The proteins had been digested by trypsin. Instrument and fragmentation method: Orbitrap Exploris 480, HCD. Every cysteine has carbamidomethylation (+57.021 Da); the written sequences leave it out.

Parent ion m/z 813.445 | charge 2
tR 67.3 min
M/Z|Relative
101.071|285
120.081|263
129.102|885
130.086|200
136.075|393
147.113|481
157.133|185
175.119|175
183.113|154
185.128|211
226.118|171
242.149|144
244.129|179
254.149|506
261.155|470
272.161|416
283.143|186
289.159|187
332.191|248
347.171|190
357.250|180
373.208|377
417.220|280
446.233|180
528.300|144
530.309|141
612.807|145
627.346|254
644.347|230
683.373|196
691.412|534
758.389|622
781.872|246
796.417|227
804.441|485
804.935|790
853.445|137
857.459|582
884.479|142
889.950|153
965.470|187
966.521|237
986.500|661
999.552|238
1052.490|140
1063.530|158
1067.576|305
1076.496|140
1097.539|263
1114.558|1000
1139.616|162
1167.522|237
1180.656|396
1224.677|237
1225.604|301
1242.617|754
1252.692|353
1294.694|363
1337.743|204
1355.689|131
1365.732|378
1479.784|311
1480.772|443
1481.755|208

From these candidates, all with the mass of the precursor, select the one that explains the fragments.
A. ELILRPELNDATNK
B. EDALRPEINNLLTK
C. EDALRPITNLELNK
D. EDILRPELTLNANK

Best fit: D
The number of matched b and y ions is 5 for A, 3 for B, 6 for C and 15 for D.

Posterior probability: 99%
Identified fragments:
- 129.102: y1-18
- 130.086: y1-17
- 147.113: y1
- 244.129: y2-17
- 261.155: y2
- 332.191: y3
- 446.233: y4
- 627.346: b5
- 683.373: b12^2
- 691.412: y12^2
- 804.441: parent-18^2
- 804.935: parent-17^2
- 853.445: b7
- 884.479: y8-18
- 966.521: b8
- 999.552: y9
- 1067.576: b9
- 1180.656: b10
- 1294.694: b11
- 1337.743: a12
- 1365.732: b12
- 1479.784: b13
Probable co-eluting peptide: ISALQQEVNNLQNR/2 at m/z 813.93, with y1 175.119, b3 272.161, y2 289.159, y3 417.220, y5 644.347, y6 758.389, y7 857.459, y8 986.500, y9 1114.558, y10 1242.617